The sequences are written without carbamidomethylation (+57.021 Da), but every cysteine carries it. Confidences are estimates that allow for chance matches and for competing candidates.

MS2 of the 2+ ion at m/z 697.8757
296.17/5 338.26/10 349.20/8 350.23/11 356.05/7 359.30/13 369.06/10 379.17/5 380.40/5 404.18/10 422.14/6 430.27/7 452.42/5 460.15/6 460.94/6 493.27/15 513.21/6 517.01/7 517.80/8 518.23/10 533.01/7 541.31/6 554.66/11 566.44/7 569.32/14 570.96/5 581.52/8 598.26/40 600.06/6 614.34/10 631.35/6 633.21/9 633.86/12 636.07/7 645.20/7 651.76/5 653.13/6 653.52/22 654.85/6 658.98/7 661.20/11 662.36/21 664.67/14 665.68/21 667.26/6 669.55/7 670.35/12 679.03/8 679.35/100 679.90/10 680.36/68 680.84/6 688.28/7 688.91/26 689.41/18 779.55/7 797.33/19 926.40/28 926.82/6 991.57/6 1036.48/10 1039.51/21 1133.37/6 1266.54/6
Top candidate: KNILEQQHTQR (prob. 0.99)
Modified residues: none; Calculated mass: 1393.7426 Da; Mass error: -4.1 ppm; Explained intensity: 24%; Bond coverage: 6 of 10; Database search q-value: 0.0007; Protein match: Polyadenylate-binding protein (AB1Y20_007523, A0AB34IY51); Location: 374-384; Organism: Prymnesium parvum; Precursor neutral mass: 1393.737 Da; Order not shown by the fragments: N2-I3, T9-R11
Annotation:
| m/z | ion |
|---|---|
| 404.18 | y3 |
| 541.31 | y4 |
| 797.33 | y6 |
| 926.40 | y7 |
| 1039.51 | y8 |
| 1266.54 | y10 |
| 633.86 | y10^2 |
| 356.05 | b3 |
| 598.26 | b5 |
| 991.57 | b8 |
| 338.26 | b3-H2O |
| 688.91 | prec-H2O^2 |

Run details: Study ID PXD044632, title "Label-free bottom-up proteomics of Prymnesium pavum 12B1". Derived from Prymnesium parvum. Experimental condition: strain: 12B1; material: lyophilized cell pellet; extract: tryptic peptides (urea/SDS lysate). Cleavage enzyme: trypsin. Precursors were fragmented using CID; instrument: Orbitrap Fusion. Fragments were measured at unit resolution, so match them within 0.5 m/z.